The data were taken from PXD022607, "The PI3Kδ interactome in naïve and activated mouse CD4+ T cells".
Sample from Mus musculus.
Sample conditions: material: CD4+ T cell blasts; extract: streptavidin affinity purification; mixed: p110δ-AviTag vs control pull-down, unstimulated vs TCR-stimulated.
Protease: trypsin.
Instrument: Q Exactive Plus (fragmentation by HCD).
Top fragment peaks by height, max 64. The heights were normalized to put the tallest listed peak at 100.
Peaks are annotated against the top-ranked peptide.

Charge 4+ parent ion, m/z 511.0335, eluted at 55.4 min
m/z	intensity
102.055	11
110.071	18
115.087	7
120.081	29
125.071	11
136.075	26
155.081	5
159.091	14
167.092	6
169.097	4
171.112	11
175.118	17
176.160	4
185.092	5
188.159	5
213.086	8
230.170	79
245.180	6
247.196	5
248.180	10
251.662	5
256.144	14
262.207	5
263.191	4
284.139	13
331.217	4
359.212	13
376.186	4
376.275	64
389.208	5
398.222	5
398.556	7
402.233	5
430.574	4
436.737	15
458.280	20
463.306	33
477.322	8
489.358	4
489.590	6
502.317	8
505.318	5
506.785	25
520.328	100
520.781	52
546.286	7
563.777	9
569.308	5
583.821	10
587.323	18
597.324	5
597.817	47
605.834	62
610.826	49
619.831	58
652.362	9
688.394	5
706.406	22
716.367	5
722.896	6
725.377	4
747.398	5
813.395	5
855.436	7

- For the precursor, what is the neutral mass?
  2040.105 Da, i.e. (m/z − 1.00728) × 4.

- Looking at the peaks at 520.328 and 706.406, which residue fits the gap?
  The step is 186.078; tryptophan (W) has residue mass 186.079 and matches it.

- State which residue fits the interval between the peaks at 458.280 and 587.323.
  The gap amounts to 129.043; the matching residue is glutamate (E) at residue mass 129.043.

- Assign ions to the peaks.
  376.275 y_1+ | 463.306 y_2+ | 520.328 y_3+ | 706.406 y_4+ | 402.233 y_5++ | 359.212 b_1+ | 458.280 b_2+ | 587.323 b_3+ | 716.367 b_4+ | 436.737 b_5++ | 520.781 b_7++ | 569.308 b_8++ | 619.831 b_9++ | 502.317 y_3-H2O+ | 251.662 y_3-H2O++ | 688.394 y_4-H2O+ | 855.436 b_5-NH3+ | 610.826 b_9-H2O++ | 331.217 a_1+ | 169.097 internal-PA | 256.144 internal-PW-CO | 284.139 internal-PW | 102.055 imm. E | 159.091 imm. W | 230.170 intact tag

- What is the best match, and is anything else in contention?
  * [TMT6plex]-EVEERPAPTPWGSK[TMT6plex] [firm]

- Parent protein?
  Actin-related protein 2/3 complex subunit 1B (Arpc1b, Q9WV32), residues 175 to 188 (not unique: other genes encoding it, 1).

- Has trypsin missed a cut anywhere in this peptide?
  No, none.

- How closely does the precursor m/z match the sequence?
  We calculate m/z 511.0334, so the error is +0.2 ppm.

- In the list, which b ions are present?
  b1, b2, b3, b4, b5, b7, b8 and b9.